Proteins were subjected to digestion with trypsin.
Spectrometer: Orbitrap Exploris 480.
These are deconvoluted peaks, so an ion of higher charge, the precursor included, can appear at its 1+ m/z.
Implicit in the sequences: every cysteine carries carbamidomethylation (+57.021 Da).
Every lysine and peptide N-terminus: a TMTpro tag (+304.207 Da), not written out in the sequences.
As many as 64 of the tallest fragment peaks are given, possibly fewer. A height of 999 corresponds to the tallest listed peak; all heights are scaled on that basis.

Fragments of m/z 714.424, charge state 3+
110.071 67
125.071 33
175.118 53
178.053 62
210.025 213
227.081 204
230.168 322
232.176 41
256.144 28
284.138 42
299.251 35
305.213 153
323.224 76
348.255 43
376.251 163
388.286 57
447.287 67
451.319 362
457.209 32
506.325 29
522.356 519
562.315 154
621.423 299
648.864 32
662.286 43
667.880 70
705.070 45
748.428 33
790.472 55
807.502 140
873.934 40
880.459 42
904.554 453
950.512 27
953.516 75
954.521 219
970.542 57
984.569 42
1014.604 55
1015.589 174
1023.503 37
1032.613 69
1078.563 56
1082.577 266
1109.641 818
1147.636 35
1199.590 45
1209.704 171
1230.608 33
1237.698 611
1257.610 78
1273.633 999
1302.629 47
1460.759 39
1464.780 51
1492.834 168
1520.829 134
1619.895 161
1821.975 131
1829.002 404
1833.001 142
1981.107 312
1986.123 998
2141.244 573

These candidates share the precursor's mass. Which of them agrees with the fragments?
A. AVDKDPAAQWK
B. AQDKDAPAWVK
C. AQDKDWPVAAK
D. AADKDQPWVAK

AADKDQPWVAK, listed as D. Matched ions (b and y): 2 for A, 6 for B, 4 for C and 16 for D.

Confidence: almost certain
Assigned peaks: 305.213 tag ion, 348.255 a1, 376.251 b1, 447.287 b2, 451.319 y1, 522.356 y2, 562.315 b3, 621.423 y3, 667.880 b7++, 790.472 y8++, 807.502 y4, 904.554 y5, 1015.589 y6-NH3, 1032.613 y6, 1109.641 b5, 1147.636 y7, 1209.704 a6, 1237.698 b6, 1492.834 a8, 1520.829 b8, 1619.895 b9, 2141.244 precursor